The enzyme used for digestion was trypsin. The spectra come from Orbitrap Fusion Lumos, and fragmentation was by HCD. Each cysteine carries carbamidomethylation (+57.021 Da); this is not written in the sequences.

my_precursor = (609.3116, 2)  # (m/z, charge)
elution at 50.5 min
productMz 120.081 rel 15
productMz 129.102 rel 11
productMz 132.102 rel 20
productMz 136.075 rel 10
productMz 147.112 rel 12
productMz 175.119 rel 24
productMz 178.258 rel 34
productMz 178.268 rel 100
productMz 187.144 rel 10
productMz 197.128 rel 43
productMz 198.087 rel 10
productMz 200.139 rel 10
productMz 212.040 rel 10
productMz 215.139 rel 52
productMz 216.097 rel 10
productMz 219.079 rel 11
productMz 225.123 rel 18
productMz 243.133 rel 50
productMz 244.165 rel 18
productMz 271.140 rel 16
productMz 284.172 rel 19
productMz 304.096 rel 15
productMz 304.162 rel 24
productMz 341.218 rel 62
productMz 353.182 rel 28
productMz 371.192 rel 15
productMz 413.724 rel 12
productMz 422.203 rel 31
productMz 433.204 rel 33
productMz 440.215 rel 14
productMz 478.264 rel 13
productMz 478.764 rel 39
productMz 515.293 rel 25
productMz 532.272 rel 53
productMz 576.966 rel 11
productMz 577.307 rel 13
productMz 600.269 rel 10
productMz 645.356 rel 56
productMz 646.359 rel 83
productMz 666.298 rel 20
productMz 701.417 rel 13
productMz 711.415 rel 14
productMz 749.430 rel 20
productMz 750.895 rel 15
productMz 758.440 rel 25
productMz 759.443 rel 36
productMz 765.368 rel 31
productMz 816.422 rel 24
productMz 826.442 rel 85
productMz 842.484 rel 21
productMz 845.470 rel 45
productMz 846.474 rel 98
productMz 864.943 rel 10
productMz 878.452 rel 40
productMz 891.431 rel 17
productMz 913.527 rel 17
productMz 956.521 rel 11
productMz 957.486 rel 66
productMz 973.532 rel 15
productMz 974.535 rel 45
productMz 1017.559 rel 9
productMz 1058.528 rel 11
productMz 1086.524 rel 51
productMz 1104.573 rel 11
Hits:
- TGSIRPVDMEI, probability 98%
Formula: C51H88N14O18S; Theoretical neutral mass: 1216.6122 Da; Mass error: -2.9 ppm; Matched intensity: 19%; Cleavages seen: 5 of 10; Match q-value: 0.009; Protein: Growth arrest-specific protein 7 (GAS7, A0A2I3MEC7); Residues: 466-476
What each peak is: 132.102 y1 | 515.293 b5 | 711.415 b7 | 826.442 b8 | 413.724 b8^2 | 957.486 b9 | 1086.524 b10 | 243.133 y2-H2O | 1058.528 a10